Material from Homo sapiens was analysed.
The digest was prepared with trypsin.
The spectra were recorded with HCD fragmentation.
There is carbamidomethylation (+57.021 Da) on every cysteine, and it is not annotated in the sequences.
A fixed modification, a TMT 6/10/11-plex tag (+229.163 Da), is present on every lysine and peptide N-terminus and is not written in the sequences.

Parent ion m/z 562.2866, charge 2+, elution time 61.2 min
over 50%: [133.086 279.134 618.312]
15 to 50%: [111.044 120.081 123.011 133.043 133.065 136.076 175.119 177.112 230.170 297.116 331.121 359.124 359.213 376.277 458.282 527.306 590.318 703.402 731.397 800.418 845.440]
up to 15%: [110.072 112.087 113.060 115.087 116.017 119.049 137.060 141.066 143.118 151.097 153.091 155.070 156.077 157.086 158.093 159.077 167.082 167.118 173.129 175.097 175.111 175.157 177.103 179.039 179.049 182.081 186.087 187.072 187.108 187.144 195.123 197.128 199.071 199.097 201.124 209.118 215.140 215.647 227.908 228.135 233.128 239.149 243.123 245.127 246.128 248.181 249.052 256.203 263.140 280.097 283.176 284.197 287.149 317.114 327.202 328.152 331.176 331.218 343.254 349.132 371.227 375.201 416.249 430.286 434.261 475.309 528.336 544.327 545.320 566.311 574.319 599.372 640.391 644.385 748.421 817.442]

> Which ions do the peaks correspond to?
182.081: y(1), 279.134: y(2), 359.213: b(1), 458.282: b(2), 618.312: b(3), 731.397: b(4), 845.440: b(5), 331.218: a(1), 430.286: a(2), 590.318: a(3), 703.402: a(4), 817.442: a(5), 133.043: Imm-C(cam), 136.076: Imm-Y, 230.170: tag ion

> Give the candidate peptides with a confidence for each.
EVCINPY
Est. probability: 0.95

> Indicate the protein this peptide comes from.
Mothers against decapentaplegic homolog 5 (SMAD5, Q99717), residues 120 to 126; number of other genes with the same peptide: 2.

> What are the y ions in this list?
y1 and y2.

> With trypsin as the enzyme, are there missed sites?
Count: 0.

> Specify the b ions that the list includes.
b1, b2, b3, b4 and b5.